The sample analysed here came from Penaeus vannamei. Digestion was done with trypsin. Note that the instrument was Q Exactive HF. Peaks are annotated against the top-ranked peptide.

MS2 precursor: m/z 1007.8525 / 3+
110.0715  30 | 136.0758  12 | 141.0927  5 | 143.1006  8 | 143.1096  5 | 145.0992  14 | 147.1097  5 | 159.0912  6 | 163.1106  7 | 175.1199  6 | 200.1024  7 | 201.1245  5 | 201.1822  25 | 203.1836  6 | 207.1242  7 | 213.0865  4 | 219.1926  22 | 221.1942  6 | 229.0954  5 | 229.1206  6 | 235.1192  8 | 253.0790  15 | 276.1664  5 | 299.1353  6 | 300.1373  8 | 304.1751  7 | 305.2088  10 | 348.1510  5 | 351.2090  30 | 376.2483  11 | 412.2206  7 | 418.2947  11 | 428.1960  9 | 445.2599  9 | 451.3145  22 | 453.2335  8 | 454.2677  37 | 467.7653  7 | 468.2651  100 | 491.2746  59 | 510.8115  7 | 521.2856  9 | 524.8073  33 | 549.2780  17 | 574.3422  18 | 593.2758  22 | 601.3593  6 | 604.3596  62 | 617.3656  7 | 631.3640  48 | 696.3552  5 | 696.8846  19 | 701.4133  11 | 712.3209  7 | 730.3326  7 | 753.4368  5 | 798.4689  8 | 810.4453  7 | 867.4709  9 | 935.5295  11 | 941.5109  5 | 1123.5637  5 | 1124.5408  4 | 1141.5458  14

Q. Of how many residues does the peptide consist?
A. 24 residues in total.

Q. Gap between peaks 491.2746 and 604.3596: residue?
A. The separation is 113.0850, consistent with leucine or isoleucine (L/I) at residue mass 113.0841.

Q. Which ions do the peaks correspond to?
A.
- 110.0715: H immonium
- 200.1024: internal AQ
- 207.1242: internal PH-CO
- 229.0954: internal NN
- 235.1192: internal PH
- 299.1353: internal PSN
- 300.1373: internal PMA
- 348.1510: y(3)-NH3
- 376.2483: b(1)
- 412.2206: internal PSNL
- 428.1960: internal PMAQ
- 468.2651: b(6) 2+
- 491.2746: b(2)
- 524.8073: b(7) 2+
- 549.2780: internal PSNLH
- 574.3422: b(8) 2+
- 593.2758: y(5)
- 604.3596: b(3)
- 631.3640: b(9) 2+
- 696.8846: b(10) 2+
- 701.4133: b(4)
- 730.3326: y(6)
- 798.4689: b(5)
- 810.4453: b(12) 2+
- 867.4709: b(13) 2+
- 935.5295: b(6)
- 1141.5458: y(10)

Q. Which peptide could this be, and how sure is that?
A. (+304.21)-ADLPPHIVNMLNNFPSNLHPMAQF, 0.99

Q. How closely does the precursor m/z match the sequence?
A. Calculated m/z 1007.8509 implies an error of +1.6 ppm.

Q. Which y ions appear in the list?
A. y5, y6 and y10.

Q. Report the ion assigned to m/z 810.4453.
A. At m/z 810.4453 the ion is b(12) 2+, which denotes the first 12 residues (ADLPPHIVNMLN), charge 2+.